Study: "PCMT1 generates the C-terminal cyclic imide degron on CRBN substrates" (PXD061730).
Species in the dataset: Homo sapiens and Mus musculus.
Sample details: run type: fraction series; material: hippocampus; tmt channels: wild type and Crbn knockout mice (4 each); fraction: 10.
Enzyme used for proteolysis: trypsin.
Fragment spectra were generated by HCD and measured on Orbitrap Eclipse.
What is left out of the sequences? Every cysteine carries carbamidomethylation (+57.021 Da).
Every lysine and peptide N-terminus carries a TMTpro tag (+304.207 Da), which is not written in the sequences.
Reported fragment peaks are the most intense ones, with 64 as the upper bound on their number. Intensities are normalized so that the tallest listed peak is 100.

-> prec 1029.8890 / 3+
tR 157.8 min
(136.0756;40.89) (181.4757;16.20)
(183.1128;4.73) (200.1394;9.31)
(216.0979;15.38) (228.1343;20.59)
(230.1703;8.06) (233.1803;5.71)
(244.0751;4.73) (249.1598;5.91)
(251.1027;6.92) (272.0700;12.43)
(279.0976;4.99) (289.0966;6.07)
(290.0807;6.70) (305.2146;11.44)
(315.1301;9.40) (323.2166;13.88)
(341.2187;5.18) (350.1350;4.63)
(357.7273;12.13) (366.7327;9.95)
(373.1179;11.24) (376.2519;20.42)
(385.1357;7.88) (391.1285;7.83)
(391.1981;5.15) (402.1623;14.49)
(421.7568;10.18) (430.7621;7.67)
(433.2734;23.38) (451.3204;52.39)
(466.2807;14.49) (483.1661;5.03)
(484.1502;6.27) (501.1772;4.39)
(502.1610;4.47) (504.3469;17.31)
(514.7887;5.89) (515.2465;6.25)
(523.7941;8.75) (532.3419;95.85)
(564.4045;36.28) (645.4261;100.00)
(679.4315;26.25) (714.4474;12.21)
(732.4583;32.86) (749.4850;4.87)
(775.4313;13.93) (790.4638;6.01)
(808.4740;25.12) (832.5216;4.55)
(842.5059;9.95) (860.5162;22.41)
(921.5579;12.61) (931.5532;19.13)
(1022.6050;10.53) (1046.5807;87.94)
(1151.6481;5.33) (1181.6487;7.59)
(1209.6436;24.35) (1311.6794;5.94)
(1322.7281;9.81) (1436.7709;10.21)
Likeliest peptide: AGVLSQADYLNLVQCETLEDLK, probability 0.99
PTMs: only the fixed ones
Formula: C123[13C]14H225N29[15N]4O44S
Calculated mass: 3086.6455 Da
Precursor error: -0.1 ppm
Share of listed intensity explained: 83%
Backbone bonds with an ion: 19 of 21
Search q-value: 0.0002
Fragment matches:
y_1 451.3204
y_2 564.4045
y_3 679.4315
y_4 808.4740
y_5 921.5579
y_6 1022.6050
y_7 1151.6481
y_8 1311.6794
b_1 376.2519
b_2 433.2734
b_3 532.3419
b_4 645.4261
b_5 732.4583
b_6 860.5162
b_7 931.5532
b_8 1046.5807
b_9 1209.6436
b_10 1322.7281
b_11 1436.7709
y_4-H2O 790.4638
b_5-H2O 714.4474
b_6-H2O 842.5059
a_3 504.3469
a_6 832.5216
a_9 1181.6487
internal-LN-CO 200.1394
internal-SQ 216.0979
internal-LN 228.1343
internal-DY-CO 251.1027
internal-CE-H2O 272.0700
internal-DY 279.0976
internal-QC 289.0966
internal-CE 290.0807
internal-QAD 315.1301
internal-LNL 341.2187
internal-ADY 350.1350
internal-CET-H2O 373.1179
internal-CET 391.1285
internal-YLN 391.1981
internal-SQAD 402.1623
imm. Y 136.0756
cleaved tag 305.2146